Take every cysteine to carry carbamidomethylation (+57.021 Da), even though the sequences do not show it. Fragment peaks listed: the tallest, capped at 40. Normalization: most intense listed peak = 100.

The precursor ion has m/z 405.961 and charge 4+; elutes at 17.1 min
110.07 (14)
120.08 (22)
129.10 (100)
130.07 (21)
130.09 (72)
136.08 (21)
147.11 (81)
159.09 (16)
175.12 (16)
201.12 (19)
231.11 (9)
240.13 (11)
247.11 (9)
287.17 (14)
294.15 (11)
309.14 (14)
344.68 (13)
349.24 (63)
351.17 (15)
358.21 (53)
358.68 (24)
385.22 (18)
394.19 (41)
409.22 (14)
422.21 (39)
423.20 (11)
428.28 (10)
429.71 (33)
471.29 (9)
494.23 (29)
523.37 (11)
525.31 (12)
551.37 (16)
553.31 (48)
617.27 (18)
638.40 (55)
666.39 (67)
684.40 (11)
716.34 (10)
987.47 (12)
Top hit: GVHEGHVAAEVIAGM[+15.9949]K (confidence 0.99)
Modified residues: oxidation on M15; Molecular formula: C69H113N21O22S; Matched intensity: 54%; Backbone bonds with an ion: 9 of 15; Precursor neutral mass: 1619.815 Da; Order not fixed by the main ion series: G1-H6, V11-I12
Assigned peaks: 147.11 y(1), 294.15 y(2), 351.17 y(3), 422.21 y(4), 617.27 b(6), 309.14 b(6)++, 716.34 b(7), 358.68 b(7)++, 394.19 b(8)++, 429.71 b(9)++, 987.47 b(10), 494.23 b(10)++, 130.09 y(1)-NH3, 287.17 y(3)-CH4SO, 358.21 y(4)-CH4SO, 471.29 y(5)-CH4SO, 129.10 a(2), 110.07 imm. H

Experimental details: The protease used was trypsin. The instrument in this experiment was Q Exactive; ions were fragmented by HCD.